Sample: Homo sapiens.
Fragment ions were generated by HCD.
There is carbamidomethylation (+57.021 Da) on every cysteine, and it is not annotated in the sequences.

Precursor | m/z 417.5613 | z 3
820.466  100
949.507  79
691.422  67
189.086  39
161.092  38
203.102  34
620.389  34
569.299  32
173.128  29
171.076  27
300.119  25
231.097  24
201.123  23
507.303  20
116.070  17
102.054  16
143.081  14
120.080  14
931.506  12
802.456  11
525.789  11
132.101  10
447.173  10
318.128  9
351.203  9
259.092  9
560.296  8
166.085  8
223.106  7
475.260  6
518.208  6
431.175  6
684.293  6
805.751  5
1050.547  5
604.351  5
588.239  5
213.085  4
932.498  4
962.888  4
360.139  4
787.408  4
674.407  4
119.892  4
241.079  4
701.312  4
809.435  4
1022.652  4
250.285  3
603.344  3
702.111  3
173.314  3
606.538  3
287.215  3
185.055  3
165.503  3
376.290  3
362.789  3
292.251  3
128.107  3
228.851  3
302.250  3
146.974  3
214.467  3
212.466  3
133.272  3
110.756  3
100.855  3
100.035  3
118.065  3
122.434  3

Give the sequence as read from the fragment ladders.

The precursor sits at m/z 417.5613 with charge 3+, so the neutral mass is 1249.662 Da.

y-ion ladder, read starting at the C-terminus, from H2O plus a proton (19.018):
y1 166.085: +147.067 = F
y2 223.106: +57.021 = G
y3 351.203: +128.097 = K
y4 507.303: +156.100 = R
y5 620.389: +113.086 = L/I
y6 691.422: +71.033 = A
y7 820.466: +129.044 = E
y8 949.507: +129.041 = E
y9 1050.547: +101.040 = T
Mass difference, last y ion to MH+: 200.12 = a gap (could be L/I + S, or T + V, in either order)

Result: <200.12>TEEALRKGF, incomplete where a mass is shown. Read L as L or I.

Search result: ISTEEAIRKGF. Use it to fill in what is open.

200.12: IS, 200.116 by calculation
Calculated mass 1249.667 Da; observed 1249.662 Da.

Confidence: almost certain, 99%
Peak annotations: 102.054 (imm(E)), 120.080 (imm(F)), 161.092 (int(ST-CO)), 166.085 (y1), 171.076 (int(ST-H2O)), 173.128 (a2), 189.086 (int(ST)), 201.123 (b2), 203.102 (int(TE-CO)), 213.085 (int(TE-H2O)), 223.106 (y2), 231.097 (int(TE)), 259.092 (int(EE)), 300.119 (int(STE-H2O)), 318.128 (int(STE)), 351.203 (y3), 360.139 (int(TEE)), 431.175 (int(TEEA)), 447.173 (int(STEE)), 475.260 (y8^2+), 507.303 (y4), 525.789 (y9^2+), 560.296 (y10-H2O^2+), 569.299 (y10^2+), 620.389 (y5), 674.407 (y6-NH3), 691.422 (y6), 802.456 (y7-H2O), 820.466 (y7), 931.506 (y8-H2O), 932.498 (y8-NH3), 949.507 (y8), 1050.547 (y9)